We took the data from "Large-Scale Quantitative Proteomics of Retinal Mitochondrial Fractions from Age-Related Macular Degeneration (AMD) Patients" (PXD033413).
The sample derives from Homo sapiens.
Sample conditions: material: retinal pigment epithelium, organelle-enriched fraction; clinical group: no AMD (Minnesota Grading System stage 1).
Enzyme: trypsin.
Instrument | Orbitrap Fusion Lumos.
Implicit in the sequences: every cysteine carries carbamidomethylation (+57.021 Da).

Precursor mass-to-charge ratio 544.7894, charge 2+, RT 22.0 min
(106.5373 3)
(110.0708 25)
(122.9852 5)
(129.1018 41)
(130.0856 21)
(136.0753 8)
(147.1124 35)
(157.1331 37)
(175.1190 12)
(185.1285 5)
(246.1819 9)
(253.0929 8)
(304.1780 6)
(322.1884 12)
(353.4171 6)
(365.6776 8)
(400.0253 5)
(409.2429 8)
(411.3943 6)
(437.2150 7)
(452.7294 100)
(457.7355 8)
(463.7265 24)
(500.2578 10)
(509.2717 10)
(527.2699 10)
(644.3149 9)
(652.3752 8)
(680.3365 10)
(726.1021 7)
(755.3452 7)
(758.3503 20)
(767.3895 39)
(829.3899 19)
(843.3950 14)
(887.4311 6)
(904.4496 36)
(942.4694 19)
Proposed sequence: AIHDKDYVK (0.99)
Monoisotopic mass: 1087.5662 Da | Precursor mass error: -1.8 ppm | Intensity explained: 76% | Bonds covered: 7 of 8 | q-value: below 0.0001 | Protein's organism: Homo sapiens | Measured neutral mass: 1087.564 Da
Labelled peaks: 110.0708 is imm H, 129.1018 is y1-H2O, 130.0856 is y1-NH3, 136.0753 is imm Y, 147.1124 is y1, 157.1331 is a2, 185.1285 is b2, 246.1819 is y2, 253.0929 is int. HD, 304.1780 is b3-H2O, 322.1884 is b3, 409.2429 is y3, 437.2150 is b4, 452.7294 is y7++, 500.2578 is y8-H2O++, 509.2717 is y8++, 652.3752 is y5, 680.3365 is b6, 767.3895 is y6, 843.3950 is b7, 887.4311 is y7-NH3, 904.4496 is y7, 942.4694 is b8